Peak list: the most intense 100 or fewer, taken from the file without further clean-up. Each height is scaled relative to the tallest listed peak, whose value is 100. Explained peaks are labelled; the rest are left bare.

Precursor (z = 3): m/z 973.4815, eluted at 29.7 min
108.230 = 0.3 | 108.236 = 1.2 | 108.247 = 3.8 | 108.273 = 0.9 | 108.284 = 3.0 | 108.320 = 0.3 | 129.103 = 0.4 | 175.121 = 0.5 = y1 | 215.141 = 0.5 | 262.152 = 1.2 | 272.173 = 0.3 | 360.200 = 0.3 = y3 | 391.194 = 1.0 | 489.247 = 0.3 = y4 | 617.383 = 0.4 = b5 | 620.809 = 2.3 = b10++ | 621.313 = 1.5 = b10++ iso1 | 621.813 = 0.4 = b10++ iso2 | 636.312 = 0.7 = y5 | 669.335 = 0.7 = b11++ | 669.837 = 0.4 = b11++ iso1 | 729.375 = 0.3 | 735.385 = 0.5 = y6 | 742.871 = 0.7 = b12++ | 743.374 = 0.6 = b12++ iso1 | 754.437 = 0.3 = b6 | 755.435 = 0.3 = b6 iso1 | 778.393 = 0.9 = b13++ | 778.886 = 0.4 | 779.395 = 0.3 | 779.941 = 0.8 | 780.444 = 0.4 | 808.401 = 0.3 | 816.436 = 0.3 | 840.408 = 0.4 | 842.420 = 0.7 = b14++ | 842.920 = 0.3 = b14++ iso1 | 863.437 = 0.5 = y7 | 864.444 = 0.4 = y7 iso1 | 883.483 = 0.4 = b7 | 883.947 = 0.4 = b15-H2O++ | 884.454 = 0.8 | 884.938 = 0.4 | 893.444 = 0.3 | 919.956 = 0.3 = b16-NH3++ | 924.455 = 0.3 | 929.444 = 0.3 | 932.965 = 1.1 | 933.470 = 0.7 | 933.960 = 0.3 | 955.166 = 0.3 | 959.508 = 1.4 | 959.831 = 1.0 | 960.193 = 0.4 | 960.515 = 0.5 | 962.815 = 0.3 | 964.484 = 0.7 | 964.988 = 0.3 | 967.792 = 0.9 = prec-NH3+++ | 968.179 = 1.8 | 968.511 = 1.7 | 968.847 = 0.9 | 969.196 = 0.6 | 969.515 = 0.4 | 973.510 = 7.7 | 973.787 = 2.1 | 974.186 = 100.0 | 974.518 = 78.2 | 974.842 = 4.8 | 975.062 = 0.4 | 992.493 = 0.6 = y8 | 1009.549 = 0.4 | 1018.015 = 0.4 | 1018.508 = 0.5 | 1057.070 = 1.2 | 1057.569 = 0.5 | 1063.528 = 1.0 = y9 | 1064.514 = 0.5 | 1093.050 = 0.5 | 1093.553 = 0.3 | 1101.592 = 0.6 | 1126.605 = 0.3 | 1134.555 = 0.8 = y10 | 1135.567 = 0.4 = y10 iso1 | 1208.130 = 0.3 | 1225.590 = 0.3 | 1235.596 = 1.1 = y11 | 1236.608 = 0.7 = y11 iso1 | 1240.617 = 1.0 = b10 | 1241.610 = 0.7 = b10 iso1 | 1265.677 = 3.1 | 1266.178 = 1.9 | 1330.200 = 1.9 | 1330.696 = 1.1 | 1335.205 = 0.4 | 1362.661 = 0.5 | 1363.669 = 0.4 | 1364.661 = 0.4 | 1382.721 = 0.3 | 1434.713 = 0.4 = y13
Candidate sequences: {"RLYALHEQNDPFAQTAAEQVFENAR": 0.99}
Chemical formula: C128H192N38O41; Calculated monoisotopic mass: 2917.4107 Da; Mass error: +4.1 ppm; Intensity explained: 8%; Bond coverage: 17 of 24; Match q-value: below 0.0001; Protein match: Chaperone protein HtpG (htpG, A0A8S0XBU3); Species: Acididesulfobacillus acetoxydans

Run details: The specimen is from Acididesulfobacillus acetoxydans. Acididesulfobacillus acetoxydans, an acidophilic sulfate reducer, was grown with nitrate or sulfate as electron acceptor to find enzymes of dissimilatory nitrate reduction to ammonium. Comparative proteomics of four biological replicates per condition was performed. Conditions of this sample: strain: DSM 29876; material: cells; medium: anoxic basal medium with glycerol and yeast extract; time: mid-exponential phase; treatment: nitrate as electron acceptor (20 mM nitrate). Digestion enzyme: trypsin. Mass spectrometer: Orbitrap Exploris 480. Fragmentation method: HCD.